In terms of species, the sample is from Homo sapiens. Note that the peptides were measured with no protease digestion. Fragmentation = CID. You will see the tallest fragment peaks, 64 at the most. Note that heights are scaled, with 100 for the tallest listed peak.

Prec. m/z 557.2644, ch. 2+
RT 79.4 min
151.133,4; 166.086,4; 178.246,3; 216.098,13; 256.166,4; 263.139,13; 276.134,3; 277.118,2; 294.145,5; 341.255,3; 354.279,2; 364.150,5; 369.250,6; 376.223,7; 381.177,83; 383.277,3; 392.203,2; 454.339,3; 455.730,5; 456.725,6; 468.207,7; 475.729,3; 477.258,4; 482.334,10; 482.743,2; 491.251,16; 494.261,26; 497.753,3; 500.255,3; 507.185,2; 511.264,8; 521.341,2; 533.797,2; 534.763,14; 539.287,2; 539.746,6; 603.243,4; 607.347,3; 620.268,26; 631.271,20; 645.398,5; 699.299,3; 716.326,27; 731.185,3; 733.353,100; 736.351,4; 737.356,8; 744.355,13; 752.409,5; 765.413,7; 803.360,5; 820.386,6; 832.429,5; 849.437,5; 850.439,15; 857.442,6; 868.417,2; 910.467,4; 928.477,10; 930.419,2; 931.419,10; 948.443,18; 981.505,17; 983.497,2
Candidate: NYDNLLSQF
How sure: 0.99
Protein: 3-phosphoinositide-dependent protein kinase 1 (PDPK1, O15530)
Species: Homo sapiens
Peak annotations:
  166.086 y1
  294.145 y2
  381.177 y3
  494.261 y4
  607.347 y5
  507.185 b4
  620.268 b5
  733.353 b6
  820.386 b7
  948.443 b8
  276.134 y2-H2O
  277.118 y2-NH3
  364.150 y3-NH3
  603.243 b5-NH3
  716.326 b6-NH3
  803.360 b7-NH3
  931.419 b8-NH3
  216.098 internal SQ